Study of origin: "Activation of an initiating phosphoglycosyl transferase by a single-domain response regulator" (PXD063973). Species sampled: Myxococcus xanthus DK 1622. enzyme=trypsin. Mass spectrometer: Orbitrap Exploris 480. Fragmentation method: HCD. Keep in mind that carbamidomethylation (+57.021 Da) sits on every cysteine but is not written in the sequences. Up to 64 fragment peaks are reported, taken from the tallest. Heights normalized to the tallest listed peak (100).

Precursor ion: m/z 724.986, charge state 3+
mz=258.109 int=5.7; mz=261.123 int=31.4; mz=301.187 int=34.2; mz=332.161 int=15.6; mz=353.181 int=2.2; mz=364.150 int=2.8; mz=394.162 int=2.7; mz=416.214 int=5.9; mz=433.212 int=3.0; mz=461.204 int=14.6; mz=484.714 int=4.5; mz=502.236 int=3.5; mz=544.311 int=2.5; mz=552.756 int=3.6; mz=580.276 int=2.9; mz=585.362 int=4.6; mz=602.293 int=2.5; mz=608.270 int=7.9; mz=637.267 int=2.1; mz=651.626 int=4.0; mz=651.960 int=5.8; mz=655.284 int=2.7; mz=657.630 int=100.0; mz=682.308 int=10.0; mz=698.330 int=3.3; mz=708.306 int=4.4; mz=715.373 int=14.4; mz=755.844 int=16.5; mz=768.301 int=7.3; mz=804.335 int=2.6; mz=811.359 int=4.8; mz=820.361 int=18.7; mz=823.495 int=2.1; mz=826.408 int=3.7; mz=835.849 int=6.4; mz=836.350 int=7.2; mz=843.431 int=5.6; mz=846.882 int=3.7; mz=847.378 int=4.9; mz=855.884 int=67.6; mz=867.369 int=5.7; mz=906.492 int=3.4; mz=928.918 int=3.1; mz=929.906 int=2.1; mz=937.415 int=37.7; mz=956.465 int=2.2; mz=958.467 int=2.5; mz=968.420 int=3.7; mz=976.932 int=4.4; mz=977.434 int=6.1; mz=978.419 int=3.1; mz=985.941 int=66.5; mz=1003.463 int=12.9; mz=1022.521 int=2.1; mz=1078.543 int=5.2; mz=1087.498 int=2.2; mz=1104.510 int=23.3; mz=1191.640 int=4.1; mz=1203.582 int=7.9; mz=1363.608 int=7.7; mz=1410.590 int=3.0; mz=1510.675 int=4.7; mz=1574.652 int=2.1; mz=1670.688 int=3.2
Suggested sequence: AMPYAEFCVTCQGNKDGPK
Confidence: 0.99
Calculated monoisotopic mass: 2171.9438 Da
Intensity explained: 83%
Cleavages seen: 14 of 18
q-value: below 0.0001
Organism: Myxococcus xanthus
Order not fixed by the main ion series: A1-M2, G13-N14, G17-K19
Fragment ions: {"301.187": "y3+", "416.214": "y4+", "544.311": "y5+", "715.373": "y7+", "843.431": "y8+", "1003.463": "y9+", "502.236": "y9++", "1104.510": "y10+", "552.756": "y10++", "1203.582": "y11+", "602.293": "y11++", "1363.608": "y12+", "682.308": "y12++", "1510.675": "y13+", "755.844": "y13++", "820.361": "y14++", "855.884": "y15++", "937.415": "y16++", "985.941": "y17++", "657.630": "y17+++", "826.408": "y8-NH3+", "811.359": "y14-H2O++", "846.882": "y15-H2O++", "847.378": "y15-NH3++", "976.932": "y17-H2O++", "977.434": "y17-NH3++", "261.123": "int. PY", "332.161": "int. PYA", "364.150": "int. YAE", "461.204": "int. PYAE", "608.270": "int. PYAEF", "768.301": "int. PYAEFC"}